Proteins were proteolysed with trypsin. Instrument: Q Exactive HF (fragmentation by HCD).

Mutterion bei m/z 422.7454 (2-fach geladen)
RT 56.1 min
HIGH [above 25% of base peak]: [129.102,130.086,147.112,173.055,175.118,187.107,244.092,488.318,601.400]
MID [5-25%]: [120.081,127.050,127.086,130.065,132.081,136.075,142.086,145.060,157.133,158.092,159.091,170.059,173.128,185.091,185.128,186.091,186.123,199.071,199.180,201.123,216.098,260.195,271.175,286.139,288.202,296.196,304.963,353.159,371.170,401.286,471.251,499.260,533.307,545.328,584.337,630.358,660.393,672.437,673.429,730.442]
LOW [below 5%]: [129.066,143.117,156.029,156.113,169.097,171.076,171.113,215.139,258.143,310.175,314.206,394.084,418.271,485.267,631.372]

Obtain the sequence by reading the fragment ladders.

Precursor record: m/z 422.7454 | charge 2+ | neutral mass 843.476 Da.

y-ion series, C-terminus onward, starting at 19.018 (water plus a proton):
y1 175.118: +156.100 = R
y2 288.202: +113.084 = L/I
y3 401.286: +113.084 = L/I
y4 488.318: +87.032 = S
y5 601.400: +113.082 = L/I
y6 672.437: +71.037 = A
Delta (MH+ - last y): 172.05 = a gap consistent with D + G

Reading from the N-terminal end, the b series starts at a proton (1.007):
b2 173.055: +172.048 = a gap consistent with D + G
b3 244.092: +71.037 = A

Partial sequence: [gap 172.048]ALSLLR. Leu and Ile weigh the same, so both are written L.

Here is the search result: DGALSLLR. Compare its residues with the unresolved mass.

- DG: calculated 172.048, observed 172.048
Peptide mass: 843.481 Da (calculated).

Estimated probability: 0.99
What each peak is:
GA internal	129.066
a(2)	145.060
AL-CO internal	157.133
y(1)-NH3	158.092
b(2)	173.055
LS-CO internal	173.128
y(1)	175.118
AL internal	185.128
LS internal	201.123
a(3)	216.098
b(3)	244.092
y(2)-NH3	271.175
y(2)	288.202
LSL-H2O internal	296.196
LSL internal	314.206
y(3)	401.286
y(4)	488.318
y(5)	601.400
y(6)	672.437